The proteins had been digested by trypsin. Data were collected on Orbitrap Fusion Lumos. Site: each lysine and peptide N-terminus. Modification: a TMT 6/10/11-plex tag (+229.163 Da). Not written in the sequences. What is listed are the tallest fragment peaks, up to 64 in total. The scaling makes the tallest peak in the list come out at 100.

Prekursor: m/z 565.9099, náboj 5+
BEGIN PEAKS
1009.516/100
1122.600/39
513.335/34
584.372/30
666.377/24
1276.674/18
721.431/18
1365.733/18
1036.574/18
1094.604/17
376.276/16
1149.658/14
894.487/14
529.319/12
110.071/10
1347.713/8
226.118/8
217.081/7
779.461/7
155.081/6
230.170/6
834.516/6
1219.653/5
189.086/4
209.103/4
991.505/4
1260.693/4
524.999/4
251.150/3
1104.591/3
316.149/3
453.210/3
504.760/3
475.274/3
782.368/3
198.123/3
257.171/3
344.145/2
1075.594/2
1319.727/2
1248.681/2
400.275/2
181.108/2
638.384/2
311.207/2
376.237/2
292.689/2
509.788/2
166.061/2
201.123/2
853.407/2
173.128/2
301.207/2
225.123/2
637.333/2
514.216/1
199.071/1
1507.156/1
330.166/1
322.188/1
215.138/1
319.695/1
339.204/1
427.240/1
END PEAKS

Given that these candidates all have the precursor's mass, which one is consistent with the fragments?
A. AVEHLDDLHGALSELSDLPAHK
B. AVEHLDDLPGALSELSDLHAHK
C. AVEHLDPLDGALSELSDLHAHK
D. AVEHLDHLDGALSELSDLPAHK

Choice B, AVEHLDDLPGALSELSDLHAHK. The b and y ion matches total 13 for A, 22 for B, 20 for C and 11 for D.

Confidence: 0.99
Fragment matches: y1 +K (376.276), y2 +H (513.335), y2 2+ (257.171), y3 +A (584.372), y3 2+ (292.689), y4 +H (721.431), y5 +L (834.516), y6 2+ +D (475.274), y7 +S (1036.574), y8 +L (1149.658), y10 +SE (1365.733), b1 +A (301.207), b2 +V (400.275), b3 +E (529.319), b4 +H (666.377), b5 +L (779.461), b6 +D (894.487), b7 +D (1009.516), b8 +L (1122.600), b9 +P (1219.653), b10 +G (1276.674), b11 +A (1347.713), y7-H2O 2+ (509.788), y9-H2O (1260.693), b7-H2O (991.505), b8-H2O (1104.591), a4 (638.384), a8 (1094.604), a10 (1248.681), int PG (155.081), int LS-CO (173.128), int HA-CO (181.108), int SE-CO (189.086), int SE-H2O (199.071), int LS (201.123), int HA (209.103), int SE (217.081), int PGA (226.118), int HL (251.150), int LSD (316.149), int LHA (322.188), int LSE (330.166), int LPGA (339.204), int LDD (344.145), int SDLH (453.210), imm(H) (110.071), tag ion (230.170)